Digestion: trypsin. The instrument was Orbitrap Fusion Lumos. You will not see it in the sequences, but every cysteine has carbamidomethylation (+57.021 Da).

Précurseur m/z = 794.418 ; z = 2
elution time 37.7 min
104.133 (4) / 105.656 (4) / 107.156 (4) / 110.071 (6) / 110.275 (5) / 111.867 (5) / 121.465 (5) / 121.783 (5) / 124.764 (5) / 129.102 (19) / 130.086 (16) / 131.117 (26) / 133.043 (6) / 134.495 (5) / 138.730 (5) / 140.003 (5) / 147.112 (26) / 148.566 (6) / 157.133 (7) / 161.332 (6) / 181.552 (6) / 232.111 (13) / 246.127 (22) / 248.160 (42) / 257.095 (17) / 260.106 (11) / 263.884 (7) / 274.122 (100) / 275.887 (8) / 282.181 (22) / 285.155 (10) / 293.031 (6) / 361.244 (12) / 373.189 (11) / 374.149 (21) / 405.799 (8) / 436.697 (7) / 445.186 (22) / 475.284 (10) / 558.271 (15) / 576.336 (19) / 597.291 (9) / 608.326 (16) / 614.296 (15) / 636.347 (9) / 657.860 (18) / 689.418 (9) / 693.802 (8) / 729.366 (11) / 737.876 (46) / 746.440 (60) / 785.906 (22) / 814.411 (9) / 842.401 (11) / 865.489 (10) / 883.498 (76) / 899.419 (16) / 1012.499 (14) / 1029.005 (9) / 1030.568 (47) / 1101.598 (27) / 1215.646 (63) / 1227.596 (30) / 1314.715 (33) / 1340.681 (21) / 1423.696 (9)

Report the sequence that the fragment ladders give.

At charge 2+, a precursor m/z of 794.418 gives a neutral mass of 1586.821 Da.

Take water plus a proton (19.018) as the start and read the y series from the C-terminus:
y1 147.112: +128.094 = K
y2 248.160: +101.048 = T
y3 361.244: +113.084 = L/I
y4 475.284: +114.040 = N
y5 576.336: +101.052 = T
y6 689.418: +113.082 = L/I
y7 746.440: +57.022 = G
y8 883.498: +137.058 = H
y9 1030.568: +147.070 = F
y10 1101.598: +71.030 = A
y11 1215.646: +114.048 = N
y12 1314.715: +99.069 = V
Remainder from the last y ion to MH+: 273.11 = possibly C(+57.02) + L/I, or S + W

b series (read from the N-terminus; start 1.007, a proton):
b2 274.122: +273.115 = possibly C(+57.02) + L/I, or S + W
b3 373.189: +99.067 = V
b5 558.271: +185.082 = possibly A + N, or G + Q
b7 842.401: +284.130 = possibly F + H
b8 899.419: +57.018 = G
b9 1012.499: +113.080 = L/I
b11 1227.596: +215.097 = possibly N + T, or Q + S
b12 1340.681: +113.085 = L/I
End of the b ladder to MH+ - H2O: 229.14 = possibly K + T

Sequence with mass gaps: [273.115 Da]VNAFHGLTNLTK. Leu and Ile weigh the same, so both are written L.

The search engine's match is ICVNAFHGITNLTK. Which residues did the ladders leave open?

The gap of 273.115 is IC[Carbamidomethyl], calculated 273.115.
Peptide mass: 1586.824 Da (calculated).

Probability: 99%
What each peak is:
110.071,immonium H
129.102,y1-H2O
130.086,y1-NH3
133.043,immonium C(cam)
147.112,y1
232.111,int. CV-CO
246.127,a2
248.160,y2
260.106,int. CV
274.122,b2
285.155,int. VNA
361.244,y3
373.189,b3
374.149,int. CVN
445.186,int. CVNA
475.284,y4
558.271,b5
576.336,y5
608.326,y11^2
614.296,b11^2
657.860,y12^2
689.418,y6
729.366,y13-NH3^2
737.876,y13^2
746.440,y7
785.906,parent-NH3^2
842.401,b7
865.489,y8-H2O
883.498,y8
899.419,b8
1012.499,b9
1030.568,y9
1101.598,y10
1215.646,y11
1227.596,b11
1314.715,y12
1340.681,b12